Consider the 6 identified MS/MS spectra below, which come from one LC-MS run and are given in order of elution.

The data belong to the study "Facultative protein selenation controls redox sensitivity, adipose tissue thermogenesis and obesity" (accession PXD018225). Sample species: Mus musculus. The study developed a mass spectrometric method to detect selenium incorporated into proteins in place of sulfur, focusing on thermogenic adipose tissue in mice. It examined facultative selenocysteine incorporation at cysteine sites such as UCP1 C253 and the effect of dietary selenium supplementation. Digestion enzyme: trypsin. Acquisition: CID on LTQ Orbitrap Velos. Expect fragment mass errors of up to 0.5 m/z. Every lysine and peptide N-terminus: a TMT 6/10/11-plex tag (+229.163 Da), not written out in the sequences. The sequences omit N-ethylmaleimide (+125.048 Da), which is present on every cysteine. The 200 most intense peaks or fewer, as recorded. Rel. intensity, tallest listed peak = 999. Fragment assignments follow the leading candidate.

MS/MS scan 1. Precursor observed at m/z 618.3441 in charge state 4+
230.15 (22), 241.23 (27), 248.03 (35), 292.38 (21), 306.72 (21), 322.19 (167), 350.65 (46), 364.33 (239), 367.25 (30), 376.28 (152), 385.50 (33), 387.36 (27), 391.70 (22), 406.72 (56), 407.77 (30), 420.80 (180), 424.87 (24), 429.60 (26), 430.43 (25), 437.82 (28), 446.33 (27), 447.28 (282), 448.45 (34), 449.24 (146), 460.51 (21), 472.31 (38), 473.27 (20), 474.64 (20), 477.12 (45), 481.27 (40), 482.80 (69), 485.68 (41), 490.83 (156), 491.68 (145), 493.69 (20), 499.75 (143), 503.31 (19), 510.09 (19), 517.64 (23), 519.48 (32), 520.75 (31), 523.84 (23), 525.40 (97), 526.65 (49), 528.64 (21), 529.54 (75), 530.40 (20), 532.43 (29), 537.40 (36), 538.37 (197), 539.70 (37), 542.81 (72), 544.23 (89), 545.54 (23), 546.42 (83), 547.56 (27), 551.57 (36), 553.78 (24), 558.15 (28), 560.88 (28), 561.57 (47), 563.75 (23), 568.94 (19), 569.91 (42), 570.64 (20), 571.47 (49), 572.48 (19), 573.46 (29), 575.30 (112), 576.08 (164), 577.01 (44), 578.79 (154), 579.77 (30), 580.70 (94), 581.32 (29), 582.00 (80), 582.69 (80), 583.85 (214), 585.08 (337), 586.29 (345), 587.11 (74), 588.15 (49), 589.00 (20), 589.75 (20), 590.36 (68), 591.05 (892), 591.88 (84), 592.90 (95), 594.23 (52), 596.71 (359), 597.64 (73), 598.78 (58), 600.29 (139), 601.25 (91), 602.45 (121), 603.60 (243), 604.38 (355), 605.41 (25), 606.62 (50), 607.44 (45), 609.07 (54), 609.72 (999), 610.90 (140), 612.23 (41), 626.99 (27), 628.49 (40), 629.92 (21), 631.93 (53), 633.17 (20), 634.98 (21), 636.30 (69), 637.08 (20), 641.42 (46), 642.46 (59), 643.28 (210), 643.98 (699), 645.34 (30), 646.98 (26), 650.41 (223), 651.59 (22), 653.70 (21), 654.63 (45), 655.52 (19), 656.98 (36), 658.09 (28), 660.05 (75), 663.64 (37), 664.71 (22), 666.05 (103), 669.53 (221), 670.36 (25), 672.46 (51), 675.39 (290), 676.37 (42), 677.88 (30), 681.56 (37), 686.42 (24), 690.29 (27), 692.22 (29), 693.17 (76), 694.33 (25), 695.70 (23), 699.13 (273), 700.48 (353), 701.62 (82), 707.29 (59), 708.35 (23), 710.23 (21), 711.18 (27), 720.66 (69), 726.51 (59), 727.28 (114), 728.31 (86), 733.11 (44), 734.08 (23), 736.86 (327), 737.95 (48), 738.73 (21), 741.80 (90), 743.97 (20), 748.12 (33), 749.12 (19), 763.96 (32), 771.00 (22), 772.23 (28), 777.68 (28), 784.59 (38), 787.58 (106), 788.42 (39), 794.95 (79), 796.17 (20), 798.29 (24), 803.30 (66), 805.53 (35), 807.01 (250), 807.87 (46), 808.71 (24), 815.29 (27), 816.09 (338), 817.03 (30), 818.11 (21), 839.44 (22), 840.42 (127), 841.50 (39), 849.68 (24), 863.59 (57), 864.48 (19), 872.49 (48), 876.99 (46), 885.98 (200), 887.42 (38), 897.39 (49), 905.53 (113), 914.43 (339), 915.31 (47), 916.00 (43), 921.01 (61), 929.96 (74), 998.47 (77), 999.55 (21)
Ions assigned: 376.28 = y1, 447.28 = y2, 546.42 = y3, 643.28 = y4, 322.19 = y4^2, 700.48 = y5, 586.29 = y7^2, 643.98 = y8^2, 736.86 = y9^2, 787.58 = y10^2, 816.09 = y11^2, 367.25 = b1, 481.27 = b2, 727.28 = b4, 364.33 = b4^2, 840.42 = b5, 420.80 = b5^2, 897.39 = b6, 449.24 = b6^2, 998.47 = b7, 499.75 = b7^2, 592.90 = b8^2, 650.41 = b9^2, 885.98 = b11^2, 591.05 = b11^3, 914.43 = b12^2, 905.53 = b12-H2O^2, 448.45 = y2+i, 547.56 = y3+i, 701.62 = y5+i, 841.50 = b5+i, 999.55 = b7+i
Hits:
1) HNMDIGTWDNKGPVAK, very high, 99%
Chemical formula: C101[13C]12H179N26[15N]3O30S; Source protein: YTH domain-containing family protein 2 (Ythdf2, Q91YT7); Position in protein: 271-286

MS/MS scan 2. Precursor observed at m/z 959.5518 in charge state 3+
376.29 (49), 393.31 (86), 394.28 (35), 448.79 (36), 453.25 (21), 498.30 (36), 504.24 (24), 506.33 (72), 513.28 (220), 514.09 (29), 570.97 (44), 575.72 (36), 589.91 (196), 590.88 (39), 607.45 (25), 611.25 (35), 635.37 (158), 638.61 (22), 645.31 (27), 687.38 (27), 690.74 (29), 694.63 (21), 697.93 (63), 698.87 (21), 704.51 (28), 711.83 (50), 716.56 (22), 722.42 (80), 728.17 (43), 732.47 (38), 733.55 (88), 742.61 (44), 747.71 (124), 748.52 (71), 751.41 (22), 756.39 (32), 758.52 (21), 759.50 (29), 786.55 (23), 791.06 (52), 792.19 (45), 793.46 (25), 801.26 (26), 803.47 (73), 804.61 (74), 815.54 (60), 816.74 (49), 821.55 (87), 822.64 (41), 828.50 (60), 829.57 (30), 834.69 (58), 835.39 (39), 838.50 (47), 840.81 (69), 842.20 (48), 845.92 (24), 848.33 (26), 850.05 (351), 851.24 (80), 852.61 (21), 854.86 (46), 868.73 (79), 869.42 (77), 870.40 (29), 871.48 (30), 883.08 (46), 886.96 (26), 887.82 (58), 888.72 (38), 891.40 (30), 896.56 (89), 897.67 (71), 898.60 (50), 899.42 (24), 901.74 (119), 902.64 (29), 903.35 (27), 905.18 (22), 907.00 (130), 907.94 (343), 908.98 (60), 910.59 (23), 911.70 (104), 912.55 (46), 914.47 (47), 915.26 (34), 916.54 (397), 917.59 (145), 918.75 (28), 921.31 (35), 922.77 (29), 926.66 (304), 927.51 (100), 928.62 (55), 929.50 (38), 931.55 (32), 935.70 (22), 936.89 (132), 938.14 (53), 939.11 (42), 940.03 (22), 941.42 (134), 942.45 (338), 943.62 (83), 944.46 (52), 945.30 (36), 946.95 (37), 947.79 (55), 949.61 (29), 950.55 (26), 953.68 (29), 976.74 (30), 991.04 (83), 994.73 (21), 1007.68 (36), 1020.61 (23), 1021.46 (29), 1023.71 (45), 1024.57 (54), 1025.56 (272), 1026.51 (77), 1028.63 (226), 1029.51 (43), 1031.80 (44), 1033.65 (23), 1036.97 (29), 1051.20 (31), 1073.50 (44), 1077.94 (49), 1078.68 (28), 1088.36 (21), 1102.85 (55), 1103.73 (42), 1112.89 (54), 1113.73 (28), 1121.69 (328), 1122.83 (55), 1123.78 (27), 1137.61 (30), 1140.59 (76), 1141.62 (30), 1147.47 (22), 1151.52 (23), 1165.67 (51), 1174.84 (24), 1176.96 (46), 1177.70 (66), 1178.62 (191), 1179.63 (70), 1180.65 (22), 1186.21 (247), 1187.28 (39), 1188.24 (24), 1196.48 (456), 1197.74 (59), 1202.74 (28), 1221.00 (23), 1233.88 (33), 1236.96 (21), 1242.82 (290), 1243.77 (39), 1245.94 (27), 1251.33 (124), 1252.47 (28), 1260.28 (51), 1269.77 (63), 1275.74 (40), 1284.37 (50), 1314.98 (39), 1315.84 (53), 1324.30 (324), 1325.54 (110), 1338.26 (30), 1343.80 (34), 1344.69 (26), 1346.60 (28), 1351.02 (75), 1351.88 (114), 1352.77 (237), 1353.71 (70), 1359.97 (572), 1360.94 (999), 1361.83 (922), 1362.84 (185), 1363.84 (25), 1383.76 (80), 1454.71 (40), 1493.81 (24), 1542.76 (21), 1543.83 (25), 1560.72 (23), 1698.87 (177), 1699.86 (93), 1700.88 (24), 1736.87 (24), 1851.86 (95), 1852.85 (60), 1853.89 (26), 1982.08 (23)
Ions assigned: 376.29 = y1, 733.55 = y2, 896.56 = y3, 1025.56 = y4, 513.28 = y4^2, 1140.59 = y5, 1269.77 = y6, 1383.76 = y7, 1454.71 = y8, 1698.87 = y10, 850.05 = y10^2, 1028.63 = y11^2, 1121.69 = y13^2, 1186.21 = y14^2, 1242.82 = y15^2, 393.31 = b1, 506.33 = b2, 635.37 = b3, 722.42 = b4, 821.55 = b5, 1178.62 = b6, 589.91 = b6^2, 1275.74 = b7, 1493.81 = b9, 747.71 = b9^2, 1736.87 = b11, 1851.86 = b12, 926.66 = b12^2, 991.04 = b13^2, 1251.33 = b15^2, 822.64 = b5+i, 1026.51 = y4+i, 1141.62 = y5+i, 1179.63 = b6+i, 1699.86 = y10+i, 1852.85 = b12+i
Hits:
1) YLESVKPFANEDEYKK, very high, 99%
Chemical formula: C122[13C]16H214N24[15N]4O37; Source protein: Peroxisomal carnitine O-octanoyltransferase (Crot, Q9DC50); Position in protein: 35-50

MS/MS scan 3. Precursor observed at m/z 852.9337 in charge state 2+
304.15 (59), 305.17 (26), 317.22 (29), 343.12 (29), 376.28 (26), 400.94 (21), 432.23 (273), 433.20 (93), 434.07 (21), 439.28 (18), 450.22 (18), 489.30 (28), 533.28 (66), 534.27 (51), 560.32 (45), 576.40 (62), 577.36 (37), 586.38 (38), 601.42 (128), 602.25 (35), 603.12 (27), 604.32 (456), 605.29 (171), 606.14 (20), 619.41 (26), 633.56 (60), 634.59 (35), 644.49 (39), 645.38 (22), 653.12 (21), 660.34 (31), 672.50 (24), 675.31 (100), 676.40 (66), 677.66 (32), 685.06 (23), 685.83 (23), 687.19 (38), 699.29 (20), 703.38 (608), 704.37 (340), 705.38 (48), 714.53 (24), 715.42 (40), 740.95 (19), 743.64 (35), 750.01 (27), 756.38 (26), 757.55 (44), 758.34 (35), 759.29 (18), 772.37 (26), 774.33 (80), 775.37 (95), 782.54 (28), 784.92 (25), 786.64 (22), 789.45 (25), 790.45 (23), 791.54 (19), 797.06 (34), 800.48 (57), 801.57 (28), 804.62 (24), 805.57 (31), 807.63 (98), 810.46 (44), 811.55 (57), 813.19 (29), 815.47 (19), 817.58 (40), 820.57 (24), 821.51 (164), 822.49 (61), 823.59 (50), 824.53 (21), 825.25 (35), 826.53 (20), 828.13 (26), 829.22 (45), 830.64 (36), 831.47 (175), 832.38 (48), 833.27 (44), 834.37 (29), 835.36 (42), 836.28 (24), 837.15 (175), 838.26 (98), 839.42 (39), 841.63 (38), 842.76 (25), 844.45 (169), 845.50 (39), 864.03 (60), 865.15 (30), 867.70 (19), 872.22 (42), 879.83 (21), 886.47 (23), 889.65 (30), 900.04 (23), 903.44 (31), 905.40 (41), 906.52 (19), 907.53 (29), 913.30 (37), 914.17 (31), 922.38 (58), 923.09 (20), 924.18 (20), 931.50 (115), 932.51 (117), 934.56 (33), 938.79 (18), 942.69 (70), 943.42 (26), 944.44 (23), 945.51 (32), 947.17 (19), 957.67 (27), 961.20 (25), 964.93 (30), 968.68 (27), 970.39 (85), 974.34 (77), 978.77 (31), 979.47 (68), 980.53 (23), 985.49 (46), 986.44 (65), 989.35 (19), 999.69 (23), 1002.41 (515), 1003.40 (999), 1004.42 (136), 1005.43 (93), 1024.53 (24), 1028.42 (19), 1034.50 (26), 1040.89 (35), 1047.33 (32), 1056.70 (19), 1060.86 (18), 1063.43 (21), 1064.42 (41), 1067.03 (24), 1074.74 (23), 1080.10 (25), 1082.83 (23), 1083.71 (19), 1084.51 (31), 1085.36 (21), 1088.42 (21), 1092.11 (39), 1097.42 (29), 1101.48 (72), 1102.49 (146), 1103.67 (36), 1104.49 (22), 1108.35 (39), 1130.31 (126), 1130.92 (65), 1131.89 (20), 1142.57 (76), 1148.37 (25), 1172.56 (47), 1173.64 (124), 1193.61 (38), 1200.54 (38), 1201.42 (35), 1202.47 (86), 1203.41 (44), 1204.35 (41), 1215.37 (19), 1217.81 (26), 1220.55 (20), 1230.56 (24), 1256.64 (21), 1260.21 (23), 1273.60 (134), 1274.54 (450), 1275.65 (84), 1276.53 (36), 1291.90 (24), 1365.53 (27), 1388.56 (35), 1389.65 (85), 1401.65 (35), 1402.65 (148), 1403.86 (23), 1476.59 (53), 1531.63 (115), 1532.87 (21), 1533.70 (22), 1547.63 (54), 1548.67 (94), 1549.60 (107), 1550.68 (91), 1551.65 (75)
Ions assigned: 304.15 = y2, 433.20 = y3, 774.33 = y6, 905.40 = y7, 1002.41 = y8, 1172.56 = y10, 1273.60 = y11, 317.22 = b1, 432.23 = b2, 533.28 = b3, 604.32 = b4, 703.38 = b5, 800.48 = b6, 931.50 = b7, 1401.65 = b11, 660.34 = y5-NH3, 756.38 = y6-H2O, 985.49 = y8-NH3, 1084.51 = y9-NH3, 1256.64 = y11-NH3, 586.38 = b4-H2O, 675.31 = a5, 434.07 = y3+i, 605.29 = b4+i, 704.37 = b5+i, 801.57 = b6+i, 906.52 = y7+i, 1085.36 = y9-NH3+i
Hits:
1) SDTAVPMPLMEER, very high, 99%
Chemical formula: C69[13C]4H122N17[15N]O24S2; Source protein: Queuosine 5'-phosphate N-glycosylase/hydrolase (QNG1, G3X8U3); Position in protein: 134-146

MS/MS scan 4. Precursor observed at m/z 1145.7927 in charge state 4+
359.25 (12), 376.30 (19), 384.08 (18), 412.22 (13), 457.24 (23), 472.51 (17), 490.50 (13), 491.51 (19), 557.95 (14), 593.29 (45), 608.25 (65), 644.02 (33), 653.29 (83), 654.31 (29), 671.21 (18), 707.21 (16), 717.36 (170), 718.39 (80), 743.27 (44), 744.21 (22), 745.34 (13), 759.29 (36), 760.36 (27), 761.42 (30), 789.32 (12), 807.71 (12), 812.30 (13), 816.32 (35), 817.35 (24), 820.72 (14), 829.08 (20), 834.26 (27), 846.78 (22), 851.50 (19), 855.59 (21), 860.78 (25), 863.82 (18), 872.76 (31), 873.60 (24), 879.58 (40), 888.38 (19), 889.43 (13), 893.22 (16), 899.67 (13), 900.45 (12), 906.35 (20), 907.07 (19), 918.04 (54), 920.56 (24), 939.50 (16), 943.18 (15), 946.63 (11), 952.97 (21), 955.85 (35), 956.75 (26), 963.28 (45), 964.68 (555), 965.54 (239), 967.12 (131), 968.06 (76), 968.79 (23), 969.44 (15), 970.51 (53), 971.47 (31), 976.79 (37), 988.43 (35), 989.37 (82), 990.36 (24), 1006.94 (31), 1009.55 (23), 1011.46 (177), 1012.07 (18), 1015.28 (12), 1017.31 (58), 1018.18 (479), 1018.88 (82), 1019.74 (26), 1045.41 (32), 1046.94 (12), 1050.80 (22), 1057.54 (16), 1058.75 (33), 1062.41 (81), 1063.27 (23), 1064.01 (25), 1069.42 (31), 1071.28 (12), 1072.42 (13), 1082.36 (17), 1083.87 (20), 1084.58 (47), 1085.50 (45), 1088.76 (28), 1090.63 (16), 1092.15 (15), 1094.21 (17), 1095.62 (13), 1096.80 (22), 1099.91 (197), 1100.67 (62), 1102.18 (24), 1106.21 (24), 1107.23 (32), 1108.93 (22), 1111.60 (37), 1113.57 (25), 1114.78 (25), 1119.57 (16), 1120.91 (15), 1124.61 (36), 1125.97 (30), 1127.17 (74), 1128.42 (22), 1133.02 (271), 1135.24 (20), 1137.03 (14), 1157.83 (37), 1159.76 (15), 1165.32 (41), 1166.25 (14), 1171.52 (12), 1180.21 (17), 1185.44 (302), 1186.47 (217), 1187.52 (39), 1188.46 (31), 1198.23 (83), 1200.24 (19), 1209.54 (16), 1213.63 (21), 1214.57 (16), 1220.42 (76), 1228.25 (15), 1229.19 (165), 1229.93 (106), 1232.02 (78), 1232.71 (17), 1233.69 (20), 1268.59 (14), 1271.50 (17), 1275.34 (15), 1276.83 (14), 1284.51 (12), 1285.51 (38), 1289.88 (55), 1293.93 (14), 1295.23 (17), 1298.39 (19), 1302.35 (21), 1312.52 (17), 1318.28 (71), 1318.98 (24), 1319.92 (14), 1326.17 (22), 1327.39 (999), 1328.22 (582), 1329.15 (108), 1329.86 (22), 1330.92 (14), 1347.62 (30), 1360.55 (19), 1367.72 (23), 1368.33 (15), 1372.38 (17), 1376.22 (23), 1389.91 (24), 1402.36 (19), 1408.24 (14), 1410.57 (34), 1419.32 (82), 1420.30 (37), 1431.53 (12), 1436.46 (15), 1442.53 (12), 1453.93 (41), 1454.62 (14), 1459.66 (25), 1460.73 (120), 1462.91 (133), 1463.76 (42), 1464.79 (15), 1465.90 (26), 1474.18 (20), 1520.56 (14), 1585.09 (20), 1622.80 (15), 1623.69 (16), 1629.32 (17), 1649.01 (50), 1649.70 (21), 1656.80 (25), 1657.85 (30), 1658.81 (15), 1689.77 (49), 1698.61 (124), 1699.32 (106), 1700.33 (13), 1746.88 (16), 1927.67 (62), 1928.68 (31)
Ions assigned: 759.29 = y6, 989.37 = y8, 1185.44 = y10, 1656.80 = y14, 964.68 = y17^2, 1106.21 = y20^2, 1111.60 = b7, 1018.18 = b16^2, 1099.91 = b17^2, 1229.19 = b20^2, 1327.39 = b22^2, 1419.32 = b24^2, 1462.91 = b25^2, 1698.61 = b29^2, 457.24 = y4-NH3, 1062.41 = y19^2 or y29^3, 990.36 = y8+i, 1186.47 = y10+i, 1657.85 = y14+i
Hits:
1) VEYTPYEEGVHSVDVTYDGSPVPSSPFQVPVTEGCDPSR, high, 90%
Chemical formula: C200[13C]4H300N47[15N]O70S; Source protein: Filamin-A (Flna, Q8BTM8); Position in protein: 1319-1357

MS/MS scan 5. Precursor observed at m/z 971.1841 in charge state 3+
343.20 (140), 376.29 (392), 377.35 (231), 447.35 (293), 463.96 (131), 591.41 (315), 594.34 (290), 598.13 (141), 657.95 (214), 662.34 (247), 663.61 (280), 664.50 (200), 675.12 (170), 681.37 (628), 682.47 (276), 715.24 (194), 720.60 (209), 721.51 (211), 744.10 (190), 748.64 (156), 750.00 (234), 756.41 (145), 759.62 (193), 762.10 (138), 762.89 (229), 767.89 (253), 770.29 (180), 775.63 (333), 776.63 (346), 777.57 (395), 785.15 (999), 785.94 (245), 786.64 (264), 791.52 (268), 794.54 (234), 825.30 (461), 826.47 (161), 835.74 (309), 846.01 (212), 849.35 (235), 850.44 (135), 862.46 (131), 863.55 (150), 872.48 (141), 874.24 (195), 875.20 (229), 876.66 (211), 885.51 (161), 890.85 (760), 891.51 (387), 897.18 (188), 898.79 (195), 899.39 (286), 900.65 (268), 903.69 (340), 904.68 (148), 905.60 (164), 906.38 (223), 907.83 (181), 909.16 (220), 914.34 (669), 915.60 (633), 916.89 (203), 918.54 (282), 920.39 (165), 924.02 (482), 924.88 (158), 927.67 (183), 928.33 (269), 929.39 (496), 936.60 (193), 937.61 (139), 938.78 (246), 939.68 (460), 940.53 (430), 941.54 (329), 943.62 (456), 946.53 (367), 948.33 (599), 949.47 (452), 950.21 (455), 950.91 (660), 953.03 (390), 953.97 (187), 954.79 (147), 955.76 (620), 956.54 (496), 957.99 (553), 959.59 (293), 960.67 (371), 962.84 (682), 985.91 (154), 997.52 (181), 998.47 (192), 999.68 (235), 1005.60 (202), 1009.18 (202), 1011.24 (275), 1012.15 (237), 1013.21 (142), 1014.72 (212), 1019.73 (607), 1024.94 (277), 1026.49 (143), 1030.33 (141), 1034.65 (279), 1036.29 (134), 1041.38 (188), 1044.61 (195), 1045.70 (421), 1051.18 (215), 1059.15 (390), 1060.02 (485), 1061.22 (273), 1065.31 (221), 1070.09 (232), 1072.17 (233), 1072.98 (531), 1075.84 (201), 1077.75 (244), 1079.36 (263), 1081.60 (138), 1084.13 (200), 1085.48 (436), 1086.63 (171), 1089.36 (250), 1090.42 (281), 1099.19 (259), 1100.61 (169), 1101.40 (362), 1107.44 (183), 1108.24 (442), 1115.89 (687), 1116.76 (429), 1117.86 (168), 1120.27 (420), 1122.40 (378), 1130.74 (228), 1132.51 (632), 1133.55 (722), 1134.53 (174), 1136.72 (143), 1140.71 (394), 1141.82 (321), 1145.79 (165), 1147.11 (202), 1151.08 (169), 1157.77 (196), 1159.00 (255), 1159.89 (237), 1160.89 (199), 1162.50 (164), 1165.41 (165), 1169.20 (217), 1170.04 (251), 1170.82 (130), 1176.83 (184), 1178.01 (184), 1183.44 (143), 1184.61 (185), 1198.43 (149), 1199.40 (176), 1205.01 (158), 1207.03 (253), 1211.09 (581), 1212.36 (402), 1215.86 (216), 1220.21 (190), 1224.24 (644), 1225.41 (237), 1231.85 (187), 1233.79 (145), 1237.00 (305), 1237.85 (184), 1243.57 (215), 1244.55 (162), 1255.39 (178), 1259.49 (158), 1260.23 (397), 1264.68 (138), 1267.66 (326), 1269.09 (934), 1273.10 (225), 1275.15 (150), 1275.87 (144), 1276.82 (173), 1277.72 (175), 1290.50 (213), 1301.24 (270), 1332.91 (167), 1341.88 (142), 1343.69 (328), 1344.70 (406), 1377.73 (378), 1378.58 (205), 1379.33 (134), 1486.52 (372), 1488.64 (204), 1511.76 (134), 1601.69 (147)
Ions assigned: 376.29 = y1, 447.35 = y2, 594.34 = y3, 681.37 = y4, 794.54 = y5, 998.47 = y7, 1085.48 = y8, 890.85 = y15^2, 1211.09 = y21^2, 1260.23 = y22^2, 591.41 = b3, 662.34 = b4, 775.63 = b5, 903.69 = b6, 1132.51 = b8, 1511.76 = b12, 756.41 = b12^2, 914.34 = b15^2, 1269.09 = b22^2, 785.15 = y13^2 or b13^2, 1343.69 = y10 or b10, 682.47 = y4+i, 904.68 = b6+i, 1086.63 = y8+i
Hits:
1) YVVALQDNPNPAGEESGFLSFAK, very high, 99%
Chemical formula: C127[13C]8H205N29[15N]2O40; Source protein: Unconventional myosin-VIIa (Myo7a, P97479); Position in protein: 1607-1629

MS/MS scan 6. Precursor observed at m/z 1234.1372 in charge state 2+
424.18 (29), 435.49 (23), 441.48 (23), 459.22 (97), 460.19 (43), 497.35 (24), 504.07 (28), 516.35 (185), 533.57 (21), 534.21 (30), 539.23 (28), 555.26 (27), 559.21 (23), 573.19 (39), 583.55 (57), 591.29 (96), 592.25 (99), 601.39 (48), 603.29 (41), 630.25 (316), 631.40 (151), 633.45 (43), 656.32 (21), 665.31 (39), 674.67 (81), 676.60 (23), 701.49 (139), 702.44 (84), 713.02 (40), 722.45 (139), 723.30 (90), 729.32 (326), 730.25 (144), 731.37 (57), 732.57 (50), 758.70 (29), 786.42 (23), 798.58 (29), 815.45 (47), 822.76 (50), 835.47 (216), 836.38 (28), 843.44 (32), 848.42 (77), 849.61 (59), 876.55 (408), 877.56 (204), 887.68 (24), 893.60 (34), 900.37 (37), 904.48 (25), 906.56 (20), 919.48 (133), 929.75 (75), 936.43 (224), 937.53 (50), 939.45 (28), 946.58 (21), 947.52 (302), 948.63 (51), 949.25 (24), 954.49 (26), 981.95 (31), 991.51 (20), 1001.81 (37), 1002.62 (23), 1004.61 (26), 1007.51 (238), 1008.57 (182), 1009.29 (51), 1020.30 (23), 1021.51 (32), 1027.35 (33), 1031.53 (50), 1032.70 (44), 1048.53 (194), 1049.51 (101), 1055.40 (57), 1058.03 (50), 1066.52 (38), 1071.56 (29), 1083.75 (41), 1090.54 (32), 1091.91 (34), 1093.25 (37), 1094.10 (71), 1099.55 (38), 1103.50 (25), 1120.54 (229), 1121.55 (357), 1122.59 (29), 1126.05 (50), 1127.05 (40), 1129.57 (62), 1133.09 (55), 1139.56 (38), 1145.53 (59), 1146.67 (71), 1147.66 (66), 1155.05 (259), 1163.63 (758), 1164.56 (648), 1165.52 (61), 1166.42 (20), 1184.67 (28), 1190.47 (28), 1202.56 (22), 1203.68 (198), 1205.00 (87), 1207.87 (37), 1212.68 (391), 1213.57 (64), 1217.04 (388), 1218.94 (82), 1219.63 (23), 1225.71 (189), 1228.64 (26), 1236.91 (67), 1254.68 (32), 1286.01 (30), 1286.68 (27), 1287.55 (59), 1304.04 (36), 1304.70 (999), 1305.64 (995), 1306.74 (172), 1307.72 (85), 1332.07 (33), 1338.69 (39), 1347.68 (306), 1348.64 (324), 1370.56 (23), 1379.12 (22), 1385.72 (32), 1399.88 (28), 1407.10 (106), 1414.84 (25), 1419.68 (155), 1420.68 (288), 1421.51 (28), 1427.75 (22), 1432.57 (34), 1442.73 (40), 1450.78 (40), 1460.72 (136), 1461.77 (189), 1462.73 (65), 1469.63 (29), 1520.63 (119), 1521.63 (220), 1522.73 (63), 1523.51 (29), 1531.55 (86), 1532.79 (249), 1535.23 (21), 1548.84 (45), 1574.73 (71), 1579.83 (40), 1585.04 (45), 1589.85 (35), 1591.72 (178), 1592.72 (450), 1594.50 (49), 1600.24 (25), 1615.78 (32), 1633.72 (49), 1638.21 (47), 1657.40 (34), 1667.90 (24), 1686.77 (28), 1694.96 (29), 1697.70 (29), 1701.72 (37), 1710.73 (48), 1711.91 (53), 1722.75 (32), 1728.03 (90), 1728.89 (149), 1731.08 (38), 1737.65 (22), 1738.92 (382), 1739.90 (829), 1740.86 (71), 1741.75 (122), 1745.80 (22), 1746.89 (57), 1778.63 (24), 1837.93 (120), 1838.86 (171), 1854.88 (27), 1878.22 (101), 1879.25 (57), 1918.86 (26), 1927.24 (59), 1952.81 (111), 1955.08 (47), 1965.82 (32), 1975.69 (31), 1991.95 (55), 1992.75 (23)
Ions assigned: 591.29 = y4, 722.45 = y5, 835.47 = y6, 936.43 = y7, 1007.51 = y8, 1120.54 = y9, 1304.70 = y11, 1419.68 = y12, 1520.63 = y13, 1591.72 = y14, 1738.92 = y15, 1837.93 = y16, 459.22 = b2, 516.35 = b3, 630.25 = b4, 729.32 = b5, 876.55 = b6, 947.52 = b7, 1048.53 = b8, 1163.63 = b9, 1347.68 = b11, 1460.72 = b12, 1103.50 = y9-NH3, 1286.68 = y11-H2O, 1574.73 = y14-NH3, 1991.95 = y18-NH3, 1031.53 = b8-NH3, 1145.53 = b9-H2O, 1146.67 = b9-NH3, 1728.03 = b15-H2O, 1728.89 = b15-NH3, 701.49 = a5 or y12-H2O^2, 631.40 = b4+i, 730.25 = b5+i, 836.38 = y6+i, 877.56 = b6+i, 937.53 = y7+i, 948.63 = b7+i, 1008.57 = y8+i, 1049.51 = b8+i, 1164.56 = b9+i, 1305.64 = y11+i, 1348.64 = b11+i, 1992.75 = y18-NH3+i
Hits:
1) TQGNVFATDAILATLMSCTR, very high, 99%
Chemical formula: C103[13C]4H176N27[15N]O34S2; Source protein: Eukaryotic translation initiation factor 3 subunit D (Eif3d, O70194); Position in protein: 241-260